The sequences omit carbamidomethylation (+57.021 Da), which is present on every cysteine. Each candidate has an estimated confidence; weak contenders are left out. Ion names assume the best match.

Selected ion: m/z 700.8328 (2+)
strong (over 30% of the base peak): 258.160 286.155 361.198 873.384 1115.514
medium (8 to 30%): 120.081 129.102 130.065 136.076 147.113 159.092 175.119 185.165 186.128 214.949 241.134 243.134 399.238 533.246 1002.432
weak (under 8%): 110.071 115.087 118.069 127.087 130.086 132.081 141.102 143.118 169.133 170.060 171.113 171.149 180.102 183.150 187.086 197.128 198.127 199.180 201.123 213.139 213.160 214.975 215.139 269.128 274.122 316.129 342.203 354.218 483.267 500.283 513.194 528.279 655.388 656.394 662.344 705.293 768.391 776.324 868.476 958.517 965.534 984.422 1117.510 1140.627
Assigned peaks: Imm-W at 159.092 | y1 at 175.119 | internal VL-CO at 185.165 | internal VL at 213.160 | internal LE-CO at 215.139 | internal LE at 243.134 | a2 at 258.160 | b2 at 286.155 | internal VLE at 342.203 | y2 at 361.198 | b3 at 399.238 | a4 at 500.283 | internal PAGDGD at 513.194 | b4 at 528.279 | y4 at 533.246 | y6 at 705.293 | y7 at 776.324 | y8 at 873.384 | y9-H2O at 984.422 | y9 at 1002.432 | y10 at 1115.514
Best hit: WVLEPAGDGDWR
ID confidence: confident, 99%
Mods: none
Formula: C64H89N17O19
Calculated mass: 1399.6521 Da
Share of listed intensity explained: 67%
Bonds covered: 8 of 11
Neutral mass: 1399.651 Da

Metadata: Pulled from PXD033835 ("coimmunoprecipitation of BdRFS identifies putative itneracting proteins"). Taxon: Brachypodium distachyon. Experimental condition: material: leaf; health: healthy; extract: co-immunoprecipitation eluate, in-gel trypsin digest. enzyme=trypsin. Acquisition was done on Q Exactive HF. Fragment m/z values are singly charged equivalents where a charge could be assigned, and as recorded otherwise.